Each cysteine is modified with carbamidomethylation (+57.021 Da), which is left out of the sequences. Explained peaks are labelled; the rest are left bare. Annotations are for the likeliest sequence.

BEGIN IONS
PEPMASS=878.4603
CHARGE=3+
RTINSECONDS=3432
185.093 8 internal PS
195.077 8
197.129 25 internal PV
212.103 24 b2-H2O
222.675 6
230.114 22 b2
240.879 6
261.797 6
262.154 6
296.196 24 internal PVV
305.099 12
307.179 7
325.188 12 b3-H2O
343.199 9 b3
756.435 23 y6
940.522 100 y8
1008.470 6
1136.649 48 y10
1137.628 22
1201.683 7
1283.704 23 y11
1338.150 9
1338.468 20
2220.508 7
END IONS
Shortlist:
  QTLPVVVNDGPDDFPVPSPELNKR: 90%
PTMs: none | Elemental formula: C117H185N31O38 | Monoisotopic mass: 2632.3497 Da | Precursor error: +3.6 ppm | Protein match: Macro domain-containing protein (SMACR_03037, A0A8S8ZV40) | Position in protein: 70-93 | Stretches of unproven order: Q1-T2, P4-D13, P15-V16, P17-S18, P19-R24

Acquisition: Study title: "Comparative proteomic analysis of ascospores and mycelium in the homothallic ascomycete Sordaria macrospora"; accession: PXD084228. The biological material was derived from Sordaria macrospora. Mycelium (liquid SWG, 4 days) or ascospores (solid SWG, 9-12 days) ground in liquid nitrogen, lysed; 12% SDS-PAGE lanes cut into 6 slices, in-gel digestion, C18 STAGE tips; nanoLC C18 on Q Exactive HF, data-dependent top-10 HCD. The protease used was trypsin. MS/MS on Q Exactive HF, fragmentation by HCD.